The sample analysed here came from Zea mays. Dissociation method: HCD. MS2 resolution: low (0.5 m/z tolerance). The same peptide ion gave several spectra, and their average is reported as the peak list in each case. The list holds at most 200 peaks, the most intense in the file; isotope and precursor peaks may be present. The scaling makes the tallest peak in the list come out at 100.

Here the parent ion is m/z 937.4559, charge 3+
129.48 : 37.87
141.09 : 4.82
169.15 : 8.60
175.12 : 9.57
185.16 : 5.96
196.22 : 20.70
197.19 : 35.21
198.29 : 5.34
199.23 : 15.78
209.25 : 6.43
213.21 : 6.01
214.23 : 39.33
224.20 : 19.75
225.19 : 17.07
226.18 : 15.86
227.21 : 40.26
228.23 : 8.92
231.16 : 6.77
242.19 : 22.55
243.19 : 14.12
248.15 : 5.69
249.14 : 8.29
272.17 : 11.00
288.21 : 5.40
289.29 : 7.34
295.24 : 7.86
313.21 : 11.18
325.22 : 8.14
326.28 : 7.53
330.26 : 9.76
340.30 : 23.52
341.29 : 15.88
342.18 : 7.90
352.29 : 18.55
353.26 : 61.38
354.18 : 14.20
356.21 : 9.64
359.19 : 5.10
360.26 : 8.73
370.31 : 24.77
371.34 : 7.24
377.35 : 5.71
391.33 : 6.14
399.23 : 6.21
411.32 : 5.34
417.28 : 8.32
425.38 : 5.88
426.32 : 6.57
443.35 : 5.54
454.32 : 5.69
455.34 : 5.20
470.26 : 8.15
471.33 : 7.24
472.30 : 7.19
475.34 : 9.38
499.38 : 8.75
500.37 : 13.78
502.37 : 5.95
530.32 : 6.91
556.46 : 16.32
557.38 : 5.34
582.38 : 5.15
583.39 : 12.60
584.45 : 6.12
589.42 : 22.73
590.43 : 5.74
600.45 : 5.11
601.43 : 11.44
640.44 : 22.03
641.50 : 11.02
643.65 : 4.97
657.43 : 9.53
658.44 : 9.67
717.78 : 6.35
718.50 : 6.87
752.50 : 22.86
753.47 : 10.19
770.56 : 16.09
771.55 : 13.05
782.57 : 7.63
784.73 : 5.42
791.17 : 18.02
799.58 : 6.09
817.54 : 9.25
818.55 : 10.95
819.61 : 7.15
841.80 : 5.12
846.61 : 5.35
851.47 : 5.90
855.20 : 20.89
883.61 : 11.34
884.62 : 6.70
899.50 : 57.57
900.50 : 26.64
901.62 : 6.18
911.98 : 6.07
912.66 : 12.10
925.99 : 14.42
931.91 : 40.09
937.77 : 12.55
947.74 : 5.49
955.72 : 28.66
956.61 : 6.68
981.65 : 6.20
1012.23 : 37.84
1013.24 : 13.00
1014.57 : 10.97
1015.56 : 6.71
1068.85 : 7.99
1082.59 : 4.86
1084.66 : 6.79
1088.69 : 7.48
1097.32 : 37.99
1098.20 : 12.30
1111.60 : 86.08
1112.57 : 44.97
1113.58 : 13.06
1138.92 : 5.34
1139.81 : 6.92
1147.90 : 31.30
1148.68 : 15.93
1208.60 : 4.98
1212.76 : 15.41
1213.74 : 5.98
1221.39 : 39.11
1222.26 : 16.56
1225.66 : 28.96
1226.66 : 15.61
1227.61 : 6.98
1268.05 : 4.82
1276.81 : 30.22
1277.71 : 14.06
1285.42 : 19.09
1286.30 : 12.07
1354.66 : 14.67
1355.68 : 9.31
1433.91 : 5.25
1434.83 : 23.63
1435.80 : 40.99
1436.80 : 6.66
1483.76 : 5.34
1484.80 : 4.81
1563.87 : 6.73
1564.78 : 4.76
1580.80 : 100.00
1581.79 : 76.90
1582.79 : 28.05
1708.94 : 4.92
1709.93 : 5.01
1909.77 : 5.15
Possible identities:
1) QLQFTGILSNKPEENPDFYNWNR, very high
Mods: none
Calculated monoisotopic mass: 2809.3460 Da
Bond coverage: 21 of 22
Order not fixed by the main ion series: Q1-L2
Annotated peaks: 1580.80 = y12; 1111.60 = y8; 1581.79 = y12+i; 353.26 = b3-NH3; 899.50 = y6; 1112.57 = y8+i; 931.91 = precursor-H2O^3; 214.23 = a2; 1221.39 = y20^2; 1097.32 = y18^2; 1012.23 = y16^2; 1147.90 = y19^2; 1225.66 = y9; 955.72 = y15^2; 900.50 = y6+i; 370.31 = b3; 752.50 = y5; 589.42 = y4; 242.19 = b2; 855.20 = y13^2; 224.20 = b2-H2O; 1285.42 = y21^2; 352.29 = b3-H2O; 791.17 = y12^2; 556.46 = y8^2; 770.56 = b7-H2O; 1226.66 = y9+i; 1354.66 = y10; 354.18 = b3-NH3+i; 500.37 = b4-NH3; 601.43 = b5-NH3; 883.61 = b8-H2O; 272.17 = y2-NH3; 1014.57 = y7; 753.47 = y5+i; 658.44 = b6-NH3; 175.12 = y1; 657.43 = b6-H2O; 475.34 = y3; 1355.68 = y10+i; 499.38 = b4-H2O; 1068.85 = y17^2; 295.24 = y4^2; 289.29 = y2; 371.34 = b3+i; 1084.66 = b10-H2O; 1015.56 = y7+i; 911.98 = y14^2; 1483.76 = y11; 600.45 = b5-H2O; 1709.93 = y13+i; 1208.60 = y9-NH3; 1708.94 = y13; 1484.80 = y11+i